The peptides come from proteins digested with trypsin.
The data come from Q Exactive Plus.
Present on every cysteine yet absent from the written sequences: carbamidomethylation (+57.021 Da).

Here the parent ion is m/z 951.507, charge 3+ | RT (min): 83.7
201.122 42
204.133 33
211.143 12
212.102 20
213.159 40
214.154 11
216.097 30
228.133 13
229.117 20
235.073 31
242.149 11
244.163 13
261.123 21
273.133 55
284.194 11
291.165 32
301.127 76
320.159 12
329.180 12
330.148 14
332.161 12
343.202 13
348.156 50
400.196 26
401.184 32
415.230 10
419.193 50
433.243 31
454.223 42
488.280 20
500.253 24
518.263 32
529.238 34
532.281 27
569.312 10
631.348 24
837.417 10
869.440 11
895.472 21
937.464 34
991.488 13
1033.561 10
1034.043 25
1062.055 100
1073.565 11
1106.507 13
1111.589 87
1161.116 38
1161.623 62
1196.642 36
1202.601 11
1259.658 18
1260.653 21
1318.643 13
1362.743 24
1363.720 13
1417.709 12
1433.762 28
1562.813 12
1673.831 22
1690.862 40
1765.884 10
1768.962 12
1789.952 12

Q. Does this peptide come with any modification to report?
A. Yes. On the peptide: oxidation on M3.

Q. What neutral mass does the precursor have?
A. The expression (m/z − 1.00728) × 3 evaluates to 2851.499 Da.

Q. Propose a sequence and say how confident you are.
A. ISM[Oxidation]LAVVGYLVQEAGVRLPGTIDYSGK
Assignment confidence: 90%
Could also be: nothing close

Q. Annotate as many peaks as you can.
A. y20++ = 1062.06, y21++ = 1111.59, y22++ M+1 = 1161.62, int SM[Oxidation]LA = 419.19, b3 = 348.16, b2 = 201.12, y4 = 454.22, y16 = 1690.86, int LV = 213.16, y22++ = 1161.12, y23++ = 1196.64, y9 = 937.46, y2 = 204.13, y3 = 291.17, int SM[Oxidation] = 235.07, int VGYL = 433.24, y14 = 1433.76, b5 = 532.28, b6 = 631.35, y13 = 1362.74, y16-NH3 = 1673.83, y17++ = 895.47, int ID = 229.12, b3-H2O = 330.15, int VQ = 228.13, y17 = 1789.95, int M[Oxidation]LA = 332.16, int LP = 211.14, a3 = 320.16, y15 = 1562.81, int LAV = 284.19, y16-NH3++ = 837.42, y19++ = 1033.56

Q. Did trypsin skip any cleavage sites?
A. 1, on the C-terminal side of R17.